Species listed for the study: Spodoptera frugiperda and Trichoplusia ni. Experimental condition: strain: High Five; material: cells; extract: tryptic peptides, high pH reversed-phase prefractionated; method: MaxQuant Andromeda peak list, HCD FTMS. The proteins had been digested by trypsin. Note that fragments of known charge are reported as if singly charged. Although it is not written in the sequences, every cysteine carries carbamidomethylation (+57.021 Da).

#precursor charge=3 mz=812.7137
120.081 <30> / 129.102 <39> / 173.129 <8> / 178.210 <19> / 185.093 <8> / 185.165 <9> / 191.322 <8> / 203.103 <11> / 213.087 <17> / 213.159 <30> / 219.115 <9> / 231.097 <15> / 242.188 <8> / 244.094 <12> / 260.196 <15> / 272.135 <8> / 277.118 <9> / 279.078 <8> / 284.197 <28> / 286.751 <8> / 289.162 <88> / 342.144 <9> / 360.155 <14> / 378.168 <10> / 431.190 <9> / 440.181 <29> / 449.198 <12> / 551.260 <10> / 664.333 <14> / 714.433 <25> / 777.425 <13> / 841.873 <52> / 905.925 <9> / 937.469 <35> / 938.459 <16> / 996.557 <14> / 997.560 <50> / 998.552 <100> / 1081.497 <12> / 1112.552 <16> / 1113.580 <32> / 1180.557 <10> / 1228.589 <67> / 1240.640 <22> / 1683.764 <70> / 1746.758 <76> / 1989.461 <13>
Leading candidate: ETFALKPM[Oxidation]NCPGHCLLFDNR (0.60); else ETFALKPM[Oxidation]NCPGHCLIFDNR (0.40)
These differ only by I and L, which have the same mass.
Measured neutral mass: 2435.119 Da
Interpreted peaks (top candidate):
  120.081 immonium F
  203.103 a2
  213.087 b2-H2O
  231.097 b2
  272.135 y2-NH3
  289.162 y2
  360.155 b3-H2O
  378.168 b3
  431.190 b4-H2O
  449.198 b4
  551.260 y4
  664.333 y5
  777.425 y6
  937.469 y7
  1228.589 y10
  1746.758 y14